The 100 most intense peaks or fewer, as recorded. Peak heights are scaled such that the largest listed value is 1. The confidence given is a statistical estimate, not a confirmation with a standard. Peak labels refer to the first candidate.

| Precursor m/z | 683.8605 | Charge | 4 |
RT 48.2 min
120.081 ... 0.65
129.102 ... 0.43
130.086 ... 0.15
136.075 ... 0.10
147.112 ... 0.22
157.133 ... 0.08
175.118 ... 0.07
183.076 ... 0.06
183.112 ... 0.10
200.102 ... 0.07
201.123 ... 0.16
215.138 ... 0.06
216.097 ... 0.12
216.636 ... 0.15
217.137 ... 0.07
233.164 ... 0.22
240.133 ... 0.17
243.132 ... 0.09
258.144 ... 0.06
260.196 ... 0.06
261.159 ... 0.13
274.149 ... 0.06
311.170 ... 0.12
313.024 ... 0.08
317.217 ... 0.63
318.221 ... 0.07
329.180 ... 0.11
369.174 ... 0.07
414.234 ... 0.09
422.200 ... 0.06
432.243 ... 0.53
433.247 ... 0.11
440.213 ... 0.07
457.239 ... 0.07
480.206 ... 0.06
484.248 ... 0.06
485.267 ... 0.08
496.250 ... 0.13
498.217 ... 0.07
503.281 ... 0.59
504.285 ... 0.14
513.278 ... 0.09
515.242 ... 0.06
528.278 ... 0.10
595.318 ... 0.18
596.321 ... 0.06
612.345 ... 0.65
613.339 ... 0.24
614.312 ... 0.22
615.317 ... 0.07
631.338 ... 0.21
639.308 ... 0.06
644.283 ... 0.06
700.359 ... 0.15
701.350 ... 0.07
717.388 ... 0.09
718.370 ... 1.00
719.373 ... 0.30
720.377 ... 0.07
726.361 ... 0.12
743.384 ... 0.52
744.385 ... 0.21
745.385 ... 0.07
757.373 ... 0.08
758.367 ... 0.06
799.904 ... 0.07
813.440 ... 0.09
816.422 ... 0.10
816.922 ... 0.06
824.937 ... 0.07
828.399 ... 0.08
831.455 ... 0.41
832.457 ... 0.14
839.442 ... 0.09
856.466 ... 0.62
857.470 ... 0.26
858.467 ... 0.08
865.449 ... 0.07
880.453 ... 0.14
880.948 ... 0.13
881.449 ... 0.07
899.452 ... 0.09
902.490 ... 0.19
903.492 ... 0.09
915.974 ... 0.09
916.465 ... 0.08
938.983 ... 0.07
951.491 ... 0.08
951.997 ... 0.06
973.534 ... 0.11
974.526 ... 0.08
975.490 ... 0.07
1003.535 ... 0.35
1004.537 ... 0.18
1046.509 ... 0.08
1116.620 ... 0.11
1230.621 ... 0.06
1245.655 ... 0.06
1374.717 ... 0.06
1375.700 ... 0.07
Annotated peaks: y(1) +K 147.112, y(2) +I 260.196, y(3) +G 317.217, y(4) +N(+0.98) 432.243, y(5) +A 503.281, y(6) +Q 631.338, y(7) +S 718.370, y(8) +L 831.455, y(9) +A 902.490, y(10) +A 973.534, y(12) +EQ 1230.621, y(16)^2 865.449, y(17)^2 +F 938.983, b(5) 513.278, b(6) +V 612.345, b(7) +M 743.384, b(8) +L 856.466, b(9) +F 1003.535, b(10) +L 1116.620, b(11) +E 1245.655, b(14)^2 +EKE 816.422, b(15)^2 +Q 880.453, b(16)^2 +A 915.974, b(17)^2 +A 951.491, y(1)-18 129.102, y(1)-17 130.086, y(4)-18 414.234, y(6)-17 614.312, y(7)-18 700.359, y(7)-17 701.350, y(8)-18 813.440, y(15)-18^2 799.904, b(2)-17 183.112, b(3)-17 311.170, b(5)-17 496.250, b(6)-17 595.318, b(7)-17 726.361, b(8)-17 839.442, int AQ 200.102, int LS 201.123, int LE-28 215.138, int SQ 216.097, int LF-28 233.164, int EK-18 240.133, int LE 243.132, int EK 258.144, int LF 261.159, int LSQ 329.180, int KEQA 457.239, int EKEQ 515.242, immonium F 120.081, y(3) isotope 318.221, y(4) isotope 433.247, y(5) isotope 504.285, b(6)-17 isotope 596.321, y(6)-17 isotope 615.317, y(7) isotope 719.373, y(7) 2nd isotope 720.377, b(7) isotope 744.385, b(7) 2nd isotope 745.385, b(14)^2 isotope 816.922, y(8) isotope 832.457, b(8) isotope 857.470, b(8) 2nd isotope 858.467, b(15)^2 isotope 880.948, b(15)^2 2nd isotope 881.449, y(9) isotope 903.492, b(17)^2 isotope 951.997, b(9) isotope 1004.537
Best match: KAQANVMLFLEEKEQAALSQAN(+0.98)GIK 0.99
Modified residues: deamidation on N22
Molecular formula: C119H198N32O39S
Monoisotopic mass: 2731.4215 Da
Error: -3.1 ppm
Share of listed intensity explained: 84%
Measured neutral mass: 2731.413 Da
Order taken from the database: K1-N5, E12-K13

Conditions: The sample is from Homo sapiens. The proteins were cleaved with trypsin. Fragmentation: HCD.